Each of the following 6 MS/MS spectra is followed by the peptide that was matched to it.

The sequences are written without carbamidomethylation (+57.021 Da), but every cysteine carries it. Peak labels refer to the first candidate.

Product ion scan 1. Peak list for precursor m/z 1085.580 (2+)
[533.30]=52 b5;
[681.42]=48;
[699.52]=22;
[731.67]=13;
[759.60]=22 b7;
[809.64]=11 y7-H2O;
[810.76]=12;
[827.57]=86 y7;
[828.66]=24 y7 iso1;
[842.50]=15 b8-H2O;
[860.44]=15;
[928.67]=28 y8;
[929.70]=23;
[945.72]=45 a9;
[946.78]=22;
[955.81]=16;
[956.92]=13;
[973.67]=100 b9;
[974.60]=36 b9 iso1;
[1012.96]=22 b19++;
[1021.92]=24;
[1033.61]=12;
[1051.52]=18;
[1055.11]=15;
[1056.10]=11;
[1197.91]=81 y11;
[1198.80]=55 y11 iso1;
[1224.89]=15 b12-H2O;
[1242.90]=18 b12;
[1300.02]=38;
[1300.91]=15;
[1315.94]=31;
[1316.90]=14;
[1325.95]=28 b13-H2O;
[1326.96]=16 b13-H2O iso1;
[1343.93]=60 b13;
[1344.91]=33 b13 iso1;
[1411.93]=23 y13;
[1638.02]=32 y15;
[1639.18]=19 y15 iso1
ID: RSSSDLITLPATTPPCPTKK (confidence 0.90)
Modified residues: only the fixed ones; Backbone bonds with an ion: 6 of 19; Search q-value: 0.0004; Order not fixed by the main ion series: R1-D5, T8-L9, P10-T12, P14-K19

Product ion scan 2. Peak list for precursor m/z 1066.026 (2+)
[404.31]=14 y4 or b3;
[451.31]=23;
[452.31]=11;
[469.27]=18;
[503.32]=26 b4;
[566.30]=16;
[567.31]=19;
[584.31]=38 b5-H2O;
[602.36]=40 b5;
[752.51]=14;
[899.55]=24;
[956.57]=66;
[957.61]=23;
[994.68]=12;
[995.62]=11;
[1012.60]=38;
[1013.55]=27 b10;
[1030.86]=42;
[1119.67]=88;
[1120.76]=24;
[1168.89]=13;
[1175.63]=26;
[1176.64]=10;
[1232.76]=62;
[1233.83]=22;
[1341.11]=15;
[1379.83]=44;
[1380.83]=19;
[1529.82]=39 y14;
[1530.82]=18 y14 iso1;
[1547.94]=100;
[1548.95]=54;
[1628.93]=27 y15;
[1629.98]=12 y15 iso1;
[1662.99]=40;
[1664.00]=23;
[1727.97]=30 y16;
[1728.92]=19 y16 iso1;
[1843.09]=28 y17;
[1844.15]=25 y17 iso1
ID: CKDVVAGGPERWQMLAEGK (confidence 0.90)
Modified residues: only the fixed ones; Backbone bonds with an ion: 5 of 18; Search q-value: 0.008; Order not fixed by the main ion series: C1-K2, A6-E10, R11-K19

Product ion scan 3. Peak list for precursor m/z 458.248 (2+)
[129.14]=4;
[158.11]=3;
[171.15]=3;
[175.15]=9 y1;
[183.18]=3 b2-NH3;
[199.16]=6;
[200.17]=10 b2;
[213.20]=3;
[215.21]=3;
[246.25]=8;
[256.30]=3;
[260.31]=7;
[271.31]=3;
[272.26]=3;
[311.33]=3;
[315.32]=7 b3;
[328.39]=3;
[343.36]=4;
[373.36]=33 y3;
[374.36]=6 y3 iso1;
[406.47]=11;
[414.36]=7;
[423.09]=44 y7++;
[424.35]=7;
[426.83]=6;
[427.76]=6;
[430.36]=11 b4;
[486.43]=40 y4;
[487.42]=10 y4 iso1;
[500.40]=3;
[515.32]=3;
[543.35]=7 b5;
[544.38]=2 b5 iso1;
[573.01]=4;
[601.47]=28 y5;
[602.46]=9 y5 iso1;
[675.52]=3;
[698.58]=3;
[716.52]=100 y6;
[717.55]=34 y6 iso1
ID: AKDDLPTR (confidence 0.99)
Modified residues: none; Backbone bonds with an ion: 6 of 7; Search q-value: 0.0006; Order not fixed by the main ion series: P6-T7

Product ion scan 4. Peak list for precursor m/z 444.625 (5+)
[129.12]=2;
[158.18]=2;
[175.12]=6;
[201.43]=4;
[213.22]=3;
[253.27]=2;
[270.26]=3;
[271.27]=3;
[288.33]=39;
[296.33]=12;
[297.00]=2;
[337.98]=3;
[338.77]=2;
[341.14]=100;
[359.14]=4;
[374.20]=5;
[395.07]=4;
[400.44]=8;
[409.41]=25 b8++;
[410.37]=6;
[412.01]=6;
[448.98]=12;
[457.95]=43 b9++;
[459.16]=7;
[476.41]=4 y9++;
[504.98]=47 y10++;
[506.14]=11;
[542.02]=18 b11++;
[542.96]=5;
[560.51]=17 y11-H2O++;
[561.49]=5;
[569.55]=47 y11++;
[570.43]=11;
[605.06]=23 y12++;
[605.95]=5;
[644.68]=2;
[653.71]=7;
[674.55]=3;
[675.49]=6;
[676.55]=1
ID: KASGDKETPPAEGEGHEAPIAK (confidence 0.90)
Modified residues: none; Backbone bonds with an ion: 6 of 21; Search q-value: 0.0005; Order not fixed by the main ion series: K1-T8, E14-K22

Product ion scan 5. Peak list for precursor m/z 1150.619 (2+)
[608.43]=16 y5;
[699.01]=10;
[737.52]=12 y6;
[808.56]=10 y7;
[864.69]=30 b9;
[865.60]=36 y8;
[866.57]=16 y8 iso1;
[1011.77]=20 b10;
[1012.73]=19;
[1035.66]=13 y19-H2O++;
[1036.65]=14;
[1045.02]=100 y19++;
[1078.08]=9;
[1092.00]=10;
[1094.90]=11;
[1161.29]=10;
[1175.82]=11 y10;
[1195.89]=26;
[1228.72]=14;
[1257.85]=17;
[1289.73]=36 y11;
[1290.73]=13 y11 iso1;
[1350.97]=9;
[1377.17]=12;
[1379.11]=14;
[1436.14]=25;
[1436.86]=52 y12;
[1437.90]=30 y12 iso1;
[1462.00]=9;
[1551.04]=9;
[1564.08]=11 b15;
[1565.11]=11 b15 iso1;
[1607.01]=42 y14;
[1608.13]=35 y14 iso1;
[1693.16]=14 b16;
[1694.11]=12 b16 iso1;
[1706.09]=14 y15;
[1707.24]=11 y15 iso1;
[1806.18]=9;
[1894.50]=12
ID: LVPVSVVGIFNYFGAESLFNK (confidence 0.99)
Modified residues: none; Backbone bonds with an ion: 10 of 20; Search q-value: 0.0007; Order not fixed by the main ion series: L1-V2, P3-V6, G8-I9, Y12-F13, S17-K21

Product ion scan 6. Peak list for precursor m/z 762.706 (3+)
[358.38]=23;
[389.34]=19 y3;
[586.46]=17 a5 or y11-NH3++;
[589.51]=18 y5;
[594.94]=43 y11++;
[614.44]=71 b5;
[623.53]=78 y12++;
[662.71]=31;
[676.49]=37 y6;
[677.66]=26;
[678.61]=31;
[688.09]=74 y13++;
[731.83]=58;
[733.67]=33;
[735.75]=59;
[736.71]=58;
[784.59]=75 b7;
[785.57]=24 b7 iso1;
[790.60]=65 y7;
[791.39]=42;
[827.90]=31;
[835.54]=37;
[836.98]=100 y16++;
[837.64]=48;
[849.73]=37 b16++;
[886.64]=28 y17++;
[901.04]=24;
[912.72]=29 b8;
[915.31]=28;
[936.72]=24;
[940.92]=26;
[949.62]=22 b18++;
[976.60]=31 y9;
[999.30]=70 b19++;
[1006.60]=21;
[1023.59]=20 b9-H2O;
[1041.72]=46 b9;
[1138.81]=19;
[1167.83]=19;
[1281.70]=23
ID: ILCQVGLQEGPDGENSSLVDR (confidence 0.99)
Modified residues: only the fixed ones; Backbone bonds with an ion: 12 of 20; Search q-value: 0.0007; Order not fixed by the main ion series: I1-Q4, G6-L7, P11-D12, G13-E14, S17-L18, D20-R21

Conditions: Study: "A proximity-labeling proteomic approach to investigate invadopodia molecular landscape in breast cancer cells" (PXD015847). Origin (species): Homo sapiens. The peptides result from digestion with trypsin. Instrument = LTQ Orbitrap Velos. Expect fragment mass errors of up to 0.5 m/z.